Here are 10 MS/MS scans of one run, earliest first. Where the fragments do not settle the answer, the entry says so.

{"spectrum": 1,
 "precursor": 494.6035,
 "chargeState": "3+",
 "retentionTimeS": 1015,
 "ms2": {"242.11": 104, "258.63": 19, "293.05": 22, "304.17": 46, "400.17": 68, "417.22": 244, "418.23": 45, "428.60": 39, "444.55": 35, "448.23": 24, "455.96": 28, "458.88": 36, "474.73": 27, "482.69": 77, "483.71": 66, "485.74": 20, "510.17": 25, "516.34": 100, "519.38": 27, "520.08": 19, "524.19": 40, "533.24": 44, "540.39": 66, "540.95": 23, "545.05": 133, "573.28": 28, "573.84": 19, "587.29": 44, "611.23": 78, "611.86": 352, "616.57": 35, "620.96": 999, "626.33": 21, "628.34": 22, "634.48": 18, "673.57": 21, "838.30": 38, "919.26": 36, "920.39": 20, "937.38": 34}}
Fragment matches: 304.17 -> y2 | 417.22 -> y3 | 516.34 -> y4 | 587.29 -> y5 | 620.96 -> y12++ | 242.11 -> b2 | 626.33 -> b6 | 448.23 -> b9++ | 533.24 -> b11++ | 611.86 -> y12-H2O++ | 474.73 -> b10-H2O++ | 418.23 -> y3 13C
Suggested sequence: LKPATDGPDAVIER (0.99)
Chemical formula: C64H108N18O22 | Monoisotopic mass: 1480.7886 Da | Error: +0.1 ppm | Protein match: Isopentenyl-diphosphate delta-isomerase (fni, Q9HHE4) | Residues: 302-315 | Measured neutral mass: 1480.789 Da | Residues whose order the peaks leave open: L1-K2, P3-D6, G7-D9, E13-R14

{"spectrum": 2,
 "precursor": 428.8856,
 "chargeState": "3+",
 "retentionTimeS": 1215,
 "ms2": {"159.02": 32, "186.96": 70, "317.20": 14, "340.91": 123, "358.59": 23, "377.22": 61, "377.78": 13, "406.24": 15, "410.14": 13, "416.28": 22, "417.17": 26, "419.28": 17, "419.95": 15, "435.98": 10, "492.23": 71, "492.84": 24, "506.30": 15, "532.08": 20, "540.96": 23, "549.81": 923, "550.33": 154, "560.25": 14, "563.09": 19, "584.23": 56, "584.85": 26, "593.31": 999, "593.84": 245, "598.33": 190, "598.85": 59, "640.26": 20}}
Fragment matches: 416.28 -> y4 | 640.26 -> y6 | 377.22 -> y7++ | 492.23 -> y9++ | 549.81 -> y10++ | 593.31 -> y11++ | 417.17 -> b4 | 532.08 -> b5 | 584.23 -> y11-H2O++
Suggested sequence: VSDDDISHVIGK (0.99)
Chemical formula: C54H89N15O21 | Monoisotopic mass: 1283.6357 Da | Error: -0.6 ppm | Protein match: ArNOG04375 family protein (Homolog to PilT-typeATPase) (VNG_2615C, Q9HMB8) | Residues: 493-504 | Measured neutral mass: 1283.635 Da | Residues whose order the peaks leave open: S7-H8, V9-K12

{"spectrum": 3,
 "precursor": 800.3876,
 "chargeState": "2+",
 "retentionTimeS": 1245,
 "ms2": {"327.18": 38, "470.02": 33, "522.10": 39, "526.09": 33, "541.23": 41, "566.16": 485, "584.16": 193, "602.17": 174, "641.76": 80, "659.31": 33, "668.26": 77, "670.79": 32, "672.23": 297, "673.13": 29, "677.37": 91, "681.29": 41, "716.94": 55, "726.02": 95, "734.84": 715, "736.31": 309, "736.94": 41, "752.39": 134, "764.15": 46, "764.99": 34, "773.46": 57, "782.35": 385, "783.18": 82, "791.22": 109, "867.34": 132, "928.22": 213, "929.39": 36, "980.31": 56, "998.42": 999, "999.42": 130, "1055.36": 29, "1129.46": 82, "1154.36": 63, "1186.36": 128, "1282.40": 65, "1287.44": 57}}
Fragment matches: 672.23 -> y6 | 998.42 -> y9 | 1129.46 -> y10 | 1186.36 -> y11 | 1287.44 -> y12 | 736.31 -> y14++ | 602.17 -> b7 | 928.22 -> b10 | 1154.36 -> b12 | 1282.40 -> b13 | 641.76 -> b13++ | 677.37 -> b14++ | 734.84 -> b15++ | 980.31 -> y9-H2O | 584.16 -> b7-H2O | 681.29 -> b8-H2O | 782.35 -> b9-H2O or y7-H2O | 791.22 -> precursor-H2O++ | 673.13 -> y6 13C | 929.39 -> b10 13C | 999.42 -> y9 13C
Suggested sequence: AGPSTGMPTKPEQADL (0.99)
Chemical formula: C67H110N18O25S | Monoisotopic mass: 1598.7610 Da | Error: -0.2 ppm | Measured neutral mass: 1598.761 Da | Residues whose order the peaks leave open: A1-G2, P3-S4, P8-K10, P11-E12

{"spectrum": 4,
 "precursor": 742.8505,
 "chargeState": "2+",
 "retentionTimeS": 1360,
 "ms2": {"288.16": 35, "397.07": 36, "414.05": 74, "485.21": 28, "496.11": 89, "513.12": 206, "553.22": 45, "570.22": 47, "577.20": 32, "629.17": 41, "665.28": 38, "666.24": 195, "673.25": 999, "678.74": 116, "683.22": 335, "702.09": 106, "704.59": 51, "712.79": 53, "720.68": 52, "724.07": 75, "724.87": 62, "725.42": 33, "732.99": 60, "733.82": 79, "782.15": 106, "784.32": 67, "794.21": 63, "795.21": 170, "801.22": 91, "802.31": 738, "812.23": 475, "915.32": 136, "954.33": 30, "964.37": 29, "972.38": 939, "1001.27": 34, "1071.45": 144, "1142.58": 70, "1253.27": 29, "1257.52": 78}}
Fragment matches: 673.25 -> y6 | 802.31 -> y7 | 915.32 -> y8 | 972.38 -> y9 | 1071.45 -> y10 | 1142.58 -> y11 | 1257.52 -> y12 | 629.17 -> y12++ | 414.05 -> b4 | 513.12 -> b5 | 570.22 -> b6 | 683.22 -> b7 | 812.23 -> b8 | 954.33 -> y9-H2O | 397.07 -> b4-NH3 | 496.11 -> b5-NH3 | 553.22 -> b6-NH3 | 665.28 -> b7-H2O | 666.24 -> b7-NH3 | 794.21 -> b8-H2O | 795.21 -> b8-NH3 | 485.21 -> a5 | 733.82 -> precursor-H2O++
Suggested sequence: NLDAVGLEPNDDGR (0.99)
Chemical formula: C60H97N19O25 | Monoisotopic mass: 1483.6903 Da | Error: -2.6 ppm | Protein match: Dihydrolipoyl dehydrogenase (lpdA, Q9HN74) | Residues: 286-299 | Measured neutral mass: 1483.686 Da | Residues whose order the peaks leave open: N1-L2, P9-R14

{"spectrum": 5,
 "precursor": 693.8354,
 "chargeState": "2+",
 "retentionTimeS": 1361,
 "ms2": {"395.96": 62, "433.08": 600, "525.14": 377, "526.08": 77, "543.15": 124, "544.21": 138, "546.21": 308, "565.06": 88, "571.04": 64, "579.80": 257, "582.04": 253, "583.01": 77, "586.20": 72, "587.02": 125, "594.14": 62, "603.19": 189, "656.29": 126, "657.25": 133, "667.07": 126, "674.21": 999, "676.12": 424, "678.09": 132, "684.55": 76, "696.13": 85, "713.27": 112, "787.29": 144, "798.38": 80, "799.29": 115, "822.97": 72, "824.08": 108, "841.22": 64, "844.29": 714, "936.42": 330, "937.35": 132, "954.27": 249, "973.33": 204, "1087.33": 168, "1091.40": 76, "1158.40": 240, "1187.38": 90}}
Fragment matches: 433.08 -> y4 | 546.21 -> y5 | 674.21 -> y6 | 787.29 -> y7 | 844.29 -> y8 | 973.33 -> y9 | 1087.33 -> y10 | 544.21 -> y10++ | 1158.40 -> y11 | 579.80 -> y11++ | 543.15 -> b5 | 713.27 -> b7 | 841.22 -> b8 | 954.27 -> b9 | 1091.40 -> b10 | 603.19 -> b12++ | 657.25 -> y6-NH3 | 395.96 -> b4-H2O | 525.14 -> b5-H2O | 696.13 -> b7-NH3 | 936.42 -> b9-H2O | 1187.38 -> b12-H2O | 594.14 -> b12-H2O++
Suggested sequence: EVANEGIQIHGGY (0.99)
Chemical formula: C60H91N17O21 | Monoisotopic mass: 1385.6575 Da | Error: -0.9 ppm | Protein match: Acyl-CoA dehydrogenase (acd4, Q9HRI6) | Residues: 347-359 | Measured neutral mass: 1385.656 Da | Residues whose order the peaks leave open: E1-V2

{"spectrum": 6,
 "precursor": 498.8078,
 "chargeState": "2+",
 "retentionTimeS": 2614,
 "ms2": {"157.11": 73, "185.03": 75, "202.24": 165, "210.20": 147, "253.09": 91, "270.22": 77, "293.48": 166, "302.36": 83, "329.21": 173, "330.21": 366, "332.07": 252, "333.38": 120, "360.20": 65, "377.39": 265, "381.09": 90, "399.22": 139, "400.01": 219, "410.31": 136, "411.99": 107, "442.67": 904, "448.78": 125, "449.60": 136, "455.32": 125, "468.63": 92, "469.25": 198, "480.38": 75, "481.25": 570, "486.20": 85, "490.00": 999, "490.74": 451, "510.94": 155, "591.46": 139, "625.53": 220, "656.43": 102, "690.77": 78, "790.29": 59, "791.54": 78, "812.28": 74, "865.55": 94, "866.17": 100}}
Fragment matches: 302.36 -> y3 | 399.22 -> y4 | 486.20 -> y5 | 865.55 -> b9 | 790.29 -> b8-H2O | 791.54 -> b8-NH3 | 185.03 -> a2 | 490.00 -> precursor-H2O++ | 490.74 -> precursor-NH3++
Suggested sequence: LVNLASPIGL (0.75)
Measured neutral mass: 995.601 Da

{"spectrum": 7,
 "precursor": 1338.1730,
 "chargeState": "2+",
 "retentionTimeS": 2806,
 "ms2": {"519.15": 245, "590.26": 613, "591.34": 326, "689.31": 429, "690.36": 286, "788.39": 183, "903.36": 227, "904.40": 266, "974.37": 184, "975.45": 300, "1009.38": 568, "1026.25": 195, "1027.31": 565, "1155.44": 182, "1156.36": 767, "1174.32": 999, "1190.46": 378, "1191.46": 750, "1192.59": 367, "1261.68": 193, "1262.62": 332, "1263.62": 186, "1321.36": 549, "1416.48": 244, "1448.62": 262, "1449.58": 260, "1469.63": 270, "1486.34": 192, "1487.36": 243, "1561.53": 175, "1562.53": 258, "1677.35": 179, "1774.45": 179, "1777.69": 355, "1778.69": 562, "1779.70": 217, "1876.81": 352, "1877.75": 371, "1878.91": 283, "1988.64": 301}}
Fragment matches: 519.15 -> y5 | 590.26 -> y6 | 689.31 -> y7 | 788.39 -> y8 | 903.36 -> y9 | 974.37 -> y10 | 1190.46 -> y12 | 1261.68 -> y13
Suggested sequence: TNVLDASVVTDLDAASEADVVAGSVTR (0.90)
Chemical formula: C111H187N31O45 | Monoisotopic mass: 2674.3297 Da | Error: +0.6 ppm | Protein match: Thermosome subunit beta (thsB, Q9HNI0) | Residues: 329-355 | Measured neutral mass: 2674.331 Da | Residues whose order the peaks leave open: T1-A14, S16-E17, G23-R27

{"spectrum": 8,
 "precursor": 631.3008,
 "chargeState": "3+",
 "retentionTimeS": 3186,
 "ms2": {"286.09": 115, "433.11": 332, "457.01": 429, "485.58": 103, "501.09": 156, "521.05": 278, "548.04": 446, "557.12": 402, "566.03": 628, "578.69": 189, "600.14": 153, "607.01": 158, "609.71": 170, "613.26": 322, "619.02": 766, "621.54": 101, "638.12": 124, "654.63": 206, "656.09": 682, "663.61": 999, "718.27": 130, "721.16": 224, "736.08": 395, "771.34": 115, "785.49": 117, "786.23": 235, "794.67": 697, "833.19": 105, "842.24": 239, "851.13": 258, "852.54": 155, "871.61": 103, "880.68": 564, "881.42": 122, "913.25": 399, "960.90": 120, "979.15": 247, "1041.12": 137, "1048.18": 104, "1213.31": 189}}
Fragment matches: 566.03 -> y5 | 736.08 -> y7 | 851.13 -> y8 | 979.15 -> y10 | 557.12 -> b6 | 656.09 -> b7 | 842.24 -> b9 | 913.25 -> b10 | 457.01 -> b10++ | 485.58 -> b11++ | 521.05 -> b12++ | 578.69 -> b13++ | 1213.31 -> b14 | 607.01 -> b14++ | 663.61 -> b15++ | 721.16 -> b16++ | 794.67 -> b17++ | 852.54 -> b18++ | 880.68 -> b19++ | 548.04 -> y5-H2O | 833.19 -> y8-H2O | 638.12 -> b7-H2O | 654.63 -> b15-H2O++ | 871.61 -> b19-H2O++
Suggested sequence: SVADALVDAAGADGIDFDGL (0.90)
Chemical formula: C81H126N20O32 | Monoisotopic mass: 1890.8847 Da | Error: -2.2 ppm | Protein match: Uncharacterized protein (VNG_1092C, Q9HQM4) | Residues: 2-21 | Measured neutral mass: 1890.881 Da | Residues whose order the peaks leave open: S1-L6, D8-A9

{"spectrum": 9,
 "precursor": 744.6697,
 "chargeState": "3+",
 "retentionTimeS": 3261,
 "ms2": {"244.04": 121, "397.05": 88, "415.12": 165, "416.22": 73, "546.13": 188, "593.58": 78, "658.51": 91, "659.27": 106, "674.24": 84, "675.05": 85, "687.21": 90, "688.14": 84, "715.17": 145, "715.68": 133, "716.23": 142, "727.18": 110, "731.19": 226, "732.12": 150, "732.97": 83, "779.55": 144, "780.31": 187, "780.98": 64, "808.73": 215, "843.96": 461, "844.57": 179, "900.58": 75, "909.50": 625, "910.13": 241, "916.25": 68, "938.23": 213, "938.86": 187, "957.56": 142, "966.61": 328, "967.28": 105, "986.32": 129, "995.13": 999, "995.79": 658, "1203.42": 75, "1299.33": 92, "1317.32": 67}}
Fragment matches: 244.04 -> y3 | 415.12 -> y6 | 546.13 -> y7 | 674.24 -> y9 | 731.19 -> y10 | 916.25 -> y13 | 1203.42 -> b10 | 687.21 -> b12++ | 715.68 -> b13++ | 780.31 -> b15++ | 808.73 -> b16++ | 843.96 -> b17++ | 909.50 -> b18++ | 938.23 -> b19++ | 966.61 -> b20++ | 995.13 -> b21++ | 397.05 -> y6-H2O | 900.58 -> b18-H2O++ | 957.56 -> b20-H2O++ or b8 | 986.32 -> b21-H2O++ or b21-NH3++
Suggested sequence: ESLQEELQDMLGGAGGAMGGGPGA (0.90)
Chemical formula: C90H146N26O36S2 | Monoisotopic mass: 2230.9834 Da | Error: +1.7 ppm | Protein match: Prefoldin subunit beta (pfdB, Q9HSH0) | Residues: 102-125 | Measured neutral mass: 2230.987 Da | Residues whose order the peaks leave open: E1-M10, P22-A24

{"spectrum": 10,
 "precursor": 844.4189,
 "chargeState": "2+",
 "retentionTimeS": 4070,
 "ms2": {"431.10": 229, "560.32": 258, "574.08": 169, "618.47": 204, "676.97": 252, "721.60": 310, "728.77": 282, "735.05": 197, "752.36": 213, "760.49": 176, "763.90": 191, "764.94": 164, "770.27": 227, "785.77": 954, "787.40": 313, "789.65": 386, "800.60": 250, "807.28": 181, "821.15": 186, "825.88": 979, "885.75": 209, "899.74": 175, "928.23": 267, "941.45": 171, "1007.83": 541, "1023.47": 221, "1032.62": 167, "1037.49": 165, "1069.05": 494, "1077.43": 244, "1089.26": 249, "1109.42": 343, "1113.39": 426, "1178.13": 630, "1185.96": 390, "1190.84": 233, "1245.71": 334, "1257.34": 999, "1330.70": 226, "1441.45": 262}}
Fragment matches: 431.10 -> y4 | 1089.26 -> y10 | 928.23 -> b9 | 1257.34 -> b12 | 1441.45 -> b14
Suggested sequence: DVADVVTEVEAELAEV (0.40)
Measured neutral mass: 1686.823 Da

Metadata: The study covers Halobacterium salinarum and Homo sapiens. Sample conditions: strain: NRC-1; material: gas vesicle-depleted cell lysate; medium: complex Halobacterium medium with trace metals (CM+). Cleaved with trypsin. The mass spectrometer used was LTQ Orbitrap, with CID as the fragmentation method. Fragment masses are of low resolution, good to about 0.5 m/z.